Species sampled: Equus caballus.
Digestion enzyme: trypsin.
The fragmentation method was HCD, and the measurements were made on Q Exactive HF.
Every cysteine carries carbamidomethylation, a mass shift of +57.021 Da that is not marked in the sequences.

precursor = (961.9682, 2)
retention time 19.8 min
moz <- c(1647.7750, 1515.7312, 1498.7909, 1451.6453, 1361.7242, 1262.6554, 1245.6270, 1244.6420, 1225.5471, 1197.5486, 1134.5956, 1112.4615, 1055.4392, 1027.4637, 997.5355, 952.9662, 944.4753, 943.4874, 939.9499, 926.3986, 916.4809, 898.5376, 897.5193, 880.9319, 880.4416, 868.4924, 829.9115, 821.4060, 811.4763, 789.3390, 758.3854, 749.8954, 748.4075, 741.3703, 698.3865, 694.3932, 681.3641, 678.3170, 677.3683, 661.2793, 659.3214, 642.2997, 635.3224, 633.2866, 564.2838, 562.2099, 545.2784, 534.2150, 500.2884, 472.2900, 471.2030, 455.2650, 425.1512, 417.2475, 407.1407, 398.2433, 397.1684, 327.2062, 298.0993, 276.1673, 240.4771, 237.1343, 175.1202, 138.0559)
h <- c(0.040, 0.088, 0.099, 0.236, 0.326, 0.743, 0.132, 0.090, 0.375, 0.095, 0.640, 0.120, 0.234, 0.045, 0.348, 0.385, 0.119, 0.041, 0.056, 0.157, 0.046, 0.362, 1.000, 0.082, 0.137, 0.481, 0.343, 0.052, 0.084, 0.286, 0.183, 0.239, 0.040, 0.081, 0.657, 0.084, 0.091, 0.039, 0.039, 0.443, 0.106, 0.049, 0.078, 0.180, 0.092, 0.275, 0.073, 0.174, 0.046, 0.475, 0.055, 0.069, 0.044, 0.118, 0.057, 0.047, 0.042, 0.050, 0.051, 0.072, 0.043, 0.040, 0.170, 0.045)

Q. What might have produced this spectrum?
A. YTCHVQHEGLPEPVTR
Posterior probability: 99%

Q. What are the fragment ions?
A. 1262.6554 y11; 698.3865 y6; 1134.5956 y10; 868.4924 y8; 472.2900 y4; 661.2793 b5; 952.9662 prec-18^2; 1225.5471 b10; 997.5355 y9; 829.9115 y14^2; 1361.7242 y12; 789.3390 b6; 562.2099 b4; 749.8954 y13^2; 1451.6453 b12; 1055.4392 b8; 633.2866 a5; 534.2150 a4; 175.1202 y1; 926.3986 b7; 880.4416 y15^2; 1245.6270 y11-17; 1112.4615 b9; 1498.7909 y13; 1197.5486 a10; 681.3641 y12^2; 1244.6420 y11-18; 811.4763 y7; 276.1673 y2; 455.2650 y4-17; 407.1407 b3-18; 298.0993 int CH; 425.1512 b3; 397.1684 int CHV; 1647.7750 b14; 237.1343 int HV

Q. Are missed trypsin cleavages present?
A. The peptide contains none.

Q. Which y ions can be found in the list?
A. y1, y2, y4, y6, y7, y8, y9, y10, y11, y12, y13, y14 and y15.

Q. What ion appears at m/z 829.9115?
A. The ion at m/z 829.9115 is y14^2, corresponding to the last 14 residues (CHVQHEGLPEPVTR), charge 2+.